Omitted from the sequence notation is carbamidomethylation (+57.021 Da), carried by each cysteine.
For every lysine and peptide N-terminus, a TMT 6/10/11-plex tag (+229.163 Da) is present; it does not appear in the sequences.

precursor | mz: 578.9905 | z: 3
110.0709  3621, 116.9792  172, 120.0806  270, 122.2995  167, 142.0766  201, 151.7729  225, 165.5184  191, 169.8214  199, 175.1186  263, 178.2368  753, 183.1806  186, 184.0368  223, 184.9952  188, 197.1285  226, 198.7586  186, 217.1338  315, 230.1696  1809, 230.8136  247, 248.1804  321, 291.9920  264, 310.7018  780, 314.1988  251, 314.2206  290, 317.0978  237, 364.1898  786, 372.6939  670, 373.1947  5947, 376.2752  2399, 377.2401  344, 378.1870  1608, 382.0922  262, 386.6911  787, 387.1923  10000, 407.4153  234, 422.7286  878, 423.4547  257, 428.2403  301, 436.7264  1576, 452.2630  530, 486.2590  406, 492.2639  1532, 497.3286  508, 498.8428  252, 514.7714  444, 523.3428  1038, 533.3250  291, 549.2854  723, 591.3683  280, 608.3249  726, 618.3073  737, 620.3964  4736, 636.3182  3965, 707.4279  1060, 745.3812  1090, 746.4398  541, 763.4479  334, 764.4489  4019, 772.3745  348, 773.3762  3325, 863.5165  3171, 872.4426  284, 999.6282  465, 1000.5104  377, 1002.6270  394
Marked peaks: 376.2752 is y(1) +K, 523.3428 is y(2) +F, 620.3964 is y(3) +P, 310.7018 is y(3)^2+, 707.4279 is y(4) +S, 764.4489 is y(5) +G, 863.5165 is y(6) +V, 377.2401 is b(1) +F, 492.2639 is b(2) +N(+0.98), 549.2854 is b(3) +G, 636.3182 is b(4) +S, 773.3762 is b(5) +H, 387.1923 is b(5)^2+, 872.4426 is b(6) +V, 436.7264 is b(6)^2+, 486.2590 is b(7)^2+ +V, 514.7714 is b(8)^2+ +G, 746.4398 is y(5)-H2O, 618.3073 is b(4)-H2O, 378.1870 is b(5)-H2O^2+, 608.3249 is a(4), 745.3812 is a(5), 110.0709 is immonium H, 120.0806 is immonium F, 230.1696 is whole tag
Potential peptides:
* FN(+0.98)GSHVVGSPFK	firm, 99%
Mass error: -0.6 ppm | Bond coverage: 11 of 11 | Order not fixed by the main ion series: none

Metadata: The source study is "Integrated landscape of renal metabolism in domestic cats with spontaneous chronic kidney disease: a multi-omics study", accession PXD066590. The sample was obtained from Felis catus. Sample details: material: kidney medulla. The proteins had been digested by trypsin. Spectra from Orbitrap Fusion Lumos.